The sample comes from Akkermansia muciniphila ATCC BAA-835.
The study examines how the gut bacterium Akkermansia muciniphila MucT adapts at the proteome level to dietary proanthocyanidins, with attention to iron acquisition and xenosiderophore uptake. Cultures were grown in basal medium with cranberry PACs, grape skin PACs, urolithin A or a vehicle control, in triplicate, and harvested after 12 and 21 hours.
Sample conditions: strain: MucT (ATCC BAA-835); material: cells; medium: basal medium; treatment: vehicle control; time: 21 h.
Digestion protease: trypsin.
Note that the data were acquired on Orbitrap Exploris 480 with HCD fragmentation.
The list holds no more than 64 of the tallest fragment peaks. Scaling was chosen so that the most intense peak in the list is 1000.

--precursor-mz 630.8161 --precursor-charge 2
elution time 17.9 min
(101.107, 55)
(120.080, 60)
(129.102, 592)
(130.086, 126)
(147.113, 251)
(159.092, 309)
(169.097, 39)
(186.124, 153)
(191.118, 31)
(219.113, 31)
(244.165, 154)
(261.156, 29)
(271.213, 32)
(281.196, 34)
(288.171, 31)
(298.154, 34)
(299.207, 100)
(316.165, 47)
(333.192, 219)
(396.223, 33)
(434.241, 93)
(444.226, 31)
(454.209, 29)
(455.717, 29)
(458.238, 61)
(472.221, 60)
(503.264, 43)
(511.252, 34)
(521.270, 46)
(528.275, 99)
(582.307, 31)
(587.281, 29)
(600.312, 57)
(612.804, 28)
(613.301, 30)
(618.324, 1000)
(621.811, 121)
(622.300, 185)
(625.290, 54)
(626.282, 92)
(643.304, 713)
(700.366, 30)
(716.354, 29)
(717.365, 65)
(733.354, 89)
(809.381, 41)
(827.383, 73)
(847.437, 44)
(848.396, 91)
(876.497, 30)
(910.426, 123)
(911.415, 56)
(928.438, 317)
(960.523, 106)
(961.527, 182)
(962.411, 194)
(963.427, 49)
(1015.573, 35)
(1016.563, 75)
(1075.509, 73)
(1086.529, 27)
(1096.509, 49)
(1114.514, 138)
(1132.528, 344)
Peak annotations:
- y1, 147.113
- y2, 333.192
- y3, 434.241
- y4, 521.270
- y5, 618.324
- y6, 733.354
- y8, 962.411
- y9, 1075.509
- y10, 1132.528
- b2, 186.124
- b3, 299.207
- b5, 528.275
- b6, 643.304
- b8, 827.383
- b9, 928.438
- b10, 1114.514
- y1-H2O, 129.102
- y1-NH3, 130.086
- y2-NH3, 316.165
- y4-H2O, 503.264
- y5-H2O, 600.312
- b2-NH3, 169.097
- b3-H2O, 281.196
- b4-NH3, 396.223
- b5-NH3, 511.252
- b6-H2O, 625.290
- b6-NH3, 626.282
- b8-H2O, 809.381
- b9-H2O, 910.426
- b9-NH3, 911.415
- b9-H2O²⁺, 455.717
- b10-H2O, 1096.509
- a1, 101.107
- a3, 271.213
- precursor-H2O²⁺, 621.811
- precursor-NH3²⁺, 622.300
- internal-PSTW, 472.221
- imm(W), 159.092
Candidates, best first:
- KGINDDPSTWK	0.99
Monoisotopic mass: 1259.6146 Da; Matched intensity: 82%; Bonds covered: 9 of 10; Taxon: Akkermansia muciniphila; Neutral mass: 1259.618 Da